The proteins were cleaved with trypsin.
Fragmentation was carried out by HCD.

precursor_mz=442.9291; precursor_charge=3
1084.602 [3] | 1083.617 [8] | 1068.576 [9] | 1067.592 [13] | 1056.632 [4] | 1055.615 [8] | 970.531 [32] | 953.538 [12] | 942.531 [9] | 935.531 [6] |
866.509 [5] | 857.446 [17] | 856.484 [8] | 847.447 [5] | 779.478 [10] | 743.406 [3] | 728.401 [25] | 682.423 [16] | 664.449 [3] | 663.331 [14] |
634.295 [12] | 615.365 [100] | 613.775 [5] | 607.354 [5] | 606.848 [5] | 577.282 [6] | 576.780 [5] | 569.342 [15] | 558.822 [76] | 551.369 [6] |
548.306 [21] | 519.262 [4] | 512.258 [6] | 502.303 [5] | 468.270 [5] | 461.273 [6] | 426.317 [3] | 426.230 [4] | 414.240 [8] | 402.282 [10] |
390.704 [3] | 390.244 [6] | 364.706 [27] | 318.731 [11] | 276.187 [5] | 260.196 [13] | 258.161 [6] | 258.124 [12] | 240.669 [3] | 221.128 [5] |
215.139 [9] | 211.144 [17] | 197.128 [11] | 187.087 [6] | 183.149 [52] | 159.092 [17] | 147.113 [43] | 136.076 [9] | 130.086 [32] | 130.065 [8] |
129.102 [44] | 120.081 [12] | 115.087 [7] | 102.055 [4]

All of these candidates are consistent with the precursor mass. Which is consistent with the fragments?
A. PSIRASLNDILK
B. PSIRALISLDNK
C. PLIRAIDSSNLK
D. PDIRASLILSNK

The answer is C. The matched b and y ions number 4 for A, 2 for B, 18 for C and 4 for D.

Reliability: 99%
Peak identities:
y_1 147.113
y_2 260.196
y_4 461.273
y_5 548.306
y_6 663.331
y_8 847.447
y_10^2 558.822
y_11^2 615.365
b_2 211.144
b_4^2 240.669
b_5 551.369
b_5^2 276.187
b_6 664.449
b_7 779.478
b_7^2 390.244
b_8 866.509
b_9 953.538
b_10 1067.592
y_1-18 129.102
y_1-17 130.086
y_11-17^2 606.848
b_9-18 935.531
b_9-18^2 468.270
a_2 183.149
y_11-17^2 13C 607.354